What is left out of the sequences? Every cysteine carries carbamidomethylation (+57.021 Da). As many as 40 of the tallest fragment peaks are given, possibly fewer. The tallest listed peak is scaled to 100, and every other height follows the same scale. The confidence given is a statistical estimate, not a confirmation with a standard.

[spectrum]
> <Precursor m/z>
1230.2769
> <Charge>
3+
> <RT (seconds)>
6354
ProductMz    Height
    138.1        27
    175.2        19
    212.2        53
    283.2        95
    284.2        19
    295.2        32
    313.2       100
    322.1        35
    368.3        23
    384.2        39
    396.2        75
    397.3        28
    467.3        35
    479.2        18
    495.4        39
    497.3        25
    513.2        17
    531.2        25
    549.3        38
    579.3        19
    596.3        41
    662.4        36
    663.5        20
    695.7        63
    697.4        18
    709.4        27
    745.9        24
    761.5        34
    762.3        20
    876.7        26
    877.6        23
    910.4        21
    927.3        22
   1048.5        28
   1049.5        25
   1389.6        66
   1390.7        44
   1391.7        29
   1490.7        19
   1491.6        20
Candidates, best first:
1. AM[+15.9949]PNTPSLVNAGM[+15.9949]TSVTPNALVTPEDTADVLNIFR - 90%
Elemental formula: C158H258N42O55S2
Mass error: -1.0 ppm
Intensity explained: 45%
Backbone bonds with an ion: 12 of 34
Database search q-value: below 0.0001
Stretches of unproven order: A1-T5, P6-V9, N10-T14, S15-V22, P24-D26, T27-A28, N32-I33
Fragment annotation:
- y1, 175.2
- y2, 322.1
- b5-H2O, 513.2
- b5, 531.2
- y4, 549.3
- y5, 662.4
- y5 iso1, 663.5
- y12^2, 695.7
- b7-H2O, 697.4
- b14^2, 709.4
- y13^2, 745.9
- y6, 761.5
- y6 iso1, 762.3
- y7, 876.7
- b9-NH3, 910.4
- b9, 927.3
- y9, 1048.5
- y12, 1389.6
- y12 iso1, 1390.7
- y13, 1490.7
- y13 iso1, 1491.6

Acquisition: Sample conditions: organism: Salmonella enterica serovar Typhimurium; material: cells; medium: M9CA medium with glucose. Enzyme: trypsin. Source instrument: Orbitrap Fusion Lumos. Fragment masses are of low resolution, good to about 0.5 m/z.